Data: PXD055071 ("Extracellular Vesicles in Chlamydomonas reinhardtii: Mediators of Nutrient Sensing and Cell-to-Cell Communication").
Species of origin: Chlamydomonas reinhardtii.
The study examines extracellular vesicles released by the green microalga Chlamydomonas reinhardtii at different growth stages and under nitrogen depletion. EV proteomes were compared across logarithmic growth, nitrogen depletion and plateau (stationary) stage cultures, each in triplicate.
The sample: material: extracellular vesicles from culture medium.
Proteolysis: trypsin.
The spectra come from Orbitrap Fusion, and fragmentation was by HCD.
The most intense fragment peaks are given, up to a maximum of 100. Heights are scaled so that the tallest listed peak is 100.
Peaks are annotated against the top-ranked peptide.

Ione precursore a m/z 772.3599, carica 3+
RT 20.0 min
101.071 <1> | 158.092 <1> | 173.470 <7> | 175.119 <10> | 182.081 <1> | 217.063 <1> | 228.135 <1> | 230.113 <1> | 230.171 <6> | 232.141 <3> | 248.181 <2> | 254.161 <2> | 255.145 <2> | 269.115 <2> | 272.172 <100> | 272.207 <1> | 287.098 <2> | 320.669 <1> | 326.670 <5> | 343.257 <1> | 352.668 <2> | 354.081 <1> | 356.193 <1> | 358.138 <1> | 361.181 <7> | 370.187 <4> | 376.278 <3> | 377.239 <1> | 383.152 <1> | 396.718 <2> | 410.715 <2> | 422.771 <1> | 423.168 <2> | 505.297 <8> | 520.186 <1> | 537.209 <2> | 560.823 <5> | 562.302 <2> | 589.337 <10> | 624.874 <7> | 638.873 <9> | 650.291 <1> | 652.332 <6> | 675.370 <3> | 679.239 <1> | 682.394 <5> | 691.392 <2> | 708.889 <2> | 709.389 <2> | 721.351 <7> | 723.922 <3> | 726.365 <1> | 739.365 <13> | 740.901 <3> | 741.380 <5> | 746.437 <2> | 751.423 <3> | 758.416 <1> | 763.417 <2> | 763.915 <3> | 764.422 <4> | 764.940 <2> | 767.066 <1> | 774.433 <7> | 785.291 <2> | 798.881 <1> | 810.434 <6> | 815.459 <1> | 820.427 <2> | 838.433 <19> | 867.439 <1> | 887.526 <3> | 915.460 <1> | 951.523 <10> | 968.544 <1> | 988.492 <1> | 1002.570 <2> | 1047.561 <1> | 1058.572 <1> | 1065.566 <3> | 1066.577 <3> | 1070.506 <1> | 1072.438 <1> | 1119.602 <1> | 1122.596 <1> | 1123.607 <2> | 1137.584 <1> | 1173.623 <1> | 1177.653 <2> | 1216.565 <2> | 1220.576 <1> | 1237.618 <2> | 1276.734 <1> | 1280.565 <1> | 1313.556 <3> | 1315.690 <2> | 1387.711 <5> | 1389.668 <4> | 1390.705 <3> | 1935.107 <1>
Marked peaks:
272.17 → y2
838.43 → b5
739.37 → b4
175.12 → y1
951.52 → b6
505.30 → b2
721.35 → b4-H2O
774.43 → b5-CH4SO
810.43 → a5
652.33 → b3
230.17 → intact tag
1066.58 → b7 isotope
675.37 → b4-CH4SO
1065.57 → b7
423.17 → y3
1237.62 → b9
255.15 → y2-NH3
820.43 → b5-H2O
254.16 → y2-H2O
537.21 → y4
287.10 → int. NGD
377.24 → b1
228.14 → int. IN
520.19 → y4-NH3
101.07 → Imm-Q
1220.58 → b9-NH3
358.14 → int. DQN
650.29 → y5
158.09 → y1-NH3
Rank 1: [TMT6plex]-FQM[Oxidation]SVINGDQNDAINC[Trioxidation]PR
Reliability: highly likely, 90%
Chemical formula: C91[13C]4H152N27[15N]O35S2
Calculated mass: 2314.0521 Da
Precursor error: +2.5 ppm
Explained intensity: 56%
Bond coverage: 13 of 17
Measured neutral mass: 2314.058 Da
Stretches of unproven order: G8-D9, Q10-A13